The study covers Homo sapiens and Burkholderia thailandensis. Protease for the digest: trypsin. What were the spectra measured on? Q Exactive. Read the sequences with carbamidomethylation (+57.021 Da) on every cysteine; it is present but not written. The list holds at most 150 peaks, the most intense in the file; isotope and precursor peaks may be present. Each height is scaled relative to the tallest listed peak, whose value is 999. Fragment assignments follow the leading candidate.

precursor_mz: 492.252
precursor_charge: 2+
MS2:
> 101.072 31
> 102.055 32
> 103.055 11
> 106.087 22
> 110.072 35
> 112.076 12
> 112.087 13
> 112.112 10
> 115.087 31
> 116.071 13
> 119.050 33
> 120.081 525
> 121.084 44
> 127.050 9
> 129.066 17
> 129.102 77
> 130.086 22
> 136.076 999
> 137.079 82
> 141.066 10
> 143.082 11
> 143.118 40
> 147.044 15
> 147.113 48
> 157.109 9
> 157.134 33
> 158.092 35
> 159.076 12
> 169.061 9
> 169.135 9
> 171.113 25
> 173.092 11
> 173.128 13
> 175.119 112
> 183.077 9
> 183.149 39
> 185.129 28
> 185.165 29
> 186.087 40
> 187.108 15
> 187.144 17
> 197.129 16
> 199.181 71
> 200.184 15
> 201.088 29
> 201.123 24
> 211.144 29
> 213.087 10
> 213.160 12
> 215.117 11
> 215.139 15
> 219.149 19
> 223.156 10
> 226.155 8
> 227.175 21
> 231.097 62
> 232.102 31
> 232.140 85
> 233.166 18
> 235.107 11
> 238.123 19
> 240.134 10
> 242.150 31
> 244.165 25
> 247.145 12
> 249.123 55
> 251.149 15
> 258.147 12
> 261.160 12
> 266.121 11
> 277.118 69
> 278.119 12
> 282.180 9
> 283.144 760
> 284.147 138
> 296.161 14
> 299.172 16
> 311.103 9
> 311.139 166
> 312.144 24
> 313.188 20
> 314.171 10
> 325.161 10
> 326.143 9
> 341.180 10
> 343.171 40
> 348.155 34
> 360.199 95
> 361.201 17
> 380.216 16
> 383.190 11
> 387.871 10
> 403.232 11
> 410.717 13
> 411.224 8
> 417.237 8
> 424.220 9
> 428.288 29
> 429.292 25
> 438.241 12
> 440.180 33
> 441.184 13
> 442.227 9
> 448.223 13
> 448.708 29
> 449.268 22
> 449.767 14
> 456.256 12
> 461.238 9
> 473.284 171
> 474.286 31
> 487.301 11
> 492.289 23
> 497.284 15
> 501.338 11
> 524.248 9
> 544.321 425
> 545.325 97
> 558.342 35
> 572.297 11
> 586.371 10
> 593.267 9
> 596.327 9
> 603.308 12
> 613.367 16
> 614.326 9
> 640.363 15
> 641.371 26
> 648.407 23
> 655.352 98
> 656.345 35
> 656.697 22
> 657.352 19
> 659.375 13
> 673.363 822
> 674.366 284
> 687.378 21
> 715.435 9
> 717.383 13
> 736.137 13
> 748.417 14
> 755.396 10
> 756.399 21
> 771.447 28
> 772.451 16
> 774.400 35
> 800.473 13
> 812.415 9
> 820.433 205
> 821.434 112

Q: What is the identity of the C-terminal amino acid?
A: Arginine [R].

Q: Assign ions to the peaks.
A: Q immonium at 101.072; E immonium at 102.055; R-NH3 immonium at 112.087; F immonium at 120.081; F immonium 13C at 121.084; Y immonium at 136.076; Y immonium 13C at 137.079; y1-H2O+ at 157.109; int. AL-CO at 157.134; y1-NH3+ at 158.092; int. EA-CO at 173.092; y1+ at 175.119; int. EA-H2O at 183.077; int. AL at 185.129; int. QG at 186.087; int. EA at 201.088; y2-NH3+ at 215.117; y2+ at 232.140; int. LQ at 242.150; int. FE-CO at 249.123; int. FE at 277.118; int. FE 13C at 278.119; a2+ at 283.144; a2+ 13C at 284.147; int. EAL-H2O at 296.161; int. LQG at 299.172; b2+ at 311.139; b2+ 13C at 312.144; int. ALQ at 313.188; int. EAL at 314.171; y3-NH3+ at 343.171; int. FEA at 348.155; y3+ at 360.199; y3+ 13C at 361.201; y7++ at 410.717; b3+ at 440.180; b3+ 13C at 441.184; int. EALQ at 442.227; y4-NH3+ at 456.256; int. FEAL at 461.238; y4+ at 473.284; y4+ 13C at 474.286; y5+ at 544.321; y5+ 13C at 545.325; y6-H2O+ at 655.352; y6+ at 673.363; y6+ 13C at 674.366; y7+ at 820.433; y7+ 13C at 821.434

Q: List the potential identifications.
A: YFEALQGR, 99%

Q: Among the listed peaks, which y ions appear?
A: y1, y2, y3, y4, y5, y6 and y7.

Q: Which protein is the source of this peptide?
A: Outer membrane protein assembly factor BamD (yfiO, A0AAW9D3B1, Burkholderia thailandensis), residues 65 to 72.

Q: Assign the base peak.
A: The ion Y immonium gives the peak at m/z 136.076; it corresponds to the immonium ion of tyrosine.